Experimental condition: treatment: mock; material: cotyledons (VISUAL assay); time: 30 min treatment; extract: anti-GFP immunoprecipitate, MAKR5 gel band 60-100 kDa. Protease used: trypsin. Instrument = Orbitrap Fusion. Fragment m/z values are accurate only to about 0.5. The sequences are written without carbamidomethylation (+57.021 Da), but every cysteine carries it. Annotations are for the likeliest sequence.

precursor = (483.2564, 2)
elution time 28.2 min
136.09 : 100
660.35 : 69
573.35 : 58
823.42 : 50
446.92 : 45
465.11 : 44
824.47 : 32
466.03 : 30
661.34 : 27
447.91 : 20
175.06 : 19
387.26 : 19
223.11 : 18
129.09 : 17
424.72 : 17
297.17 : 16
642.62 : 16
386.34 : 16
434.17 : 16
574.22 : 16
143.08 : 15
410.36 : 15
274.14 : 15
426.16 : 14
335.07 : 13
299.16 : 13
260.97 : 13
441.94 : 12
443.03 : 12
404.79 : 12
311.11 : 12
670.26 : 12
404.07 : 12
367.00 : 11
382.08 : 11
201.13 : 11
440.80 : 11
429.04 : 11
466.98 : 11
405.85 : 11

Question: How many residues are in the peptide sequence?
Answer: Residue count: 9.

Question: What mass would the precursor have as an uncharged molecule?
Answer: 964.498 Da, from (m/z − 1.00728) × 2.

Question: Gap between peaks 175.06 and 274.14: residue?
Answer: The gap equals 99.08 and corresponds to valine (V), which has a residue mass of 99.07.

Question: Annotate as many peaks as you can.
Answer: y(1) (175.06) | y(2) (274.14) | y(5) (573.35) | y(6) (660.35) | y(7) (823.42) | b(2) (143.08) | Imm-Y (136.09) | y(5) isotope (574.22) | y(6) isotope (661.34) | y(7) isotope (824.47)

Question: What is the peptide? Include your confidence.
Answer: AAYSGLEVR
Confidence: 99%
Other candidates: -

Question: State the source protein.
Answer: S-alkyl-thiohydroximate lyase SUR1 (SUR1, Q9SIV0), residues 172 to 180; it is shared, with other genes numbering 2.

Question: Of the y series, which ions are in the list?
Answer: y1, y2, y5, y6 and y7.